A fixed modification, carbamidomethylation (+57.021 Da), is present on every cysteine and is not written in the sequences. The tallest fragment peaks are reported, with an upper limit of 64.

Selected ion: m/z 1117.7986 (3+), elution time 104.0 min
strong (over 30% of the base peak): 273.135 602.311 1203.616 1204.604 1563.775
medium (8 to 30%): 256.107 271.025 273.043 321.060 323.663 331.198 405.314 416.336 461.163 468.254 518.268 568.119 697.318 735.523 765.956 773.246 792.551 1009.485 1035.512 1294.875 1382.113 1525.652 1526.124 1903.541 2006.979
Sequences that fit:
1. NWCEDDMENGGCEYLCLPAPQINDHSPK via the M+2 peak, 0.55
2. NWCEDDMEN[Deamidated]GGCEYLCLPAPQINDHSPK via the M+1 peak, 0.05
A deamidated peptide is hard to tell from a heavier isotope of the unmodified one.
Neutral mass: 3350.374 Da (M+2 peak)
Fragment ions, assuming the first:
331.198,y3
468.254,y4
697.318,y6
1035.512,y9
518.268,y9²⁺
1203.616,y11
602.311,y11²⁺
461.163,b3
273.135,a2

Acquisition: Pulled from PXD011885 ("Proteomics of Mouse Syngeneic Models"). Species: Mus musculus. Sample details: strain: CT26; tumor type: colorectal cancer; extract: membrane-enriched fraction. Digest: trypsin. Instrument and fragmentation method: Q Exactive, HCD.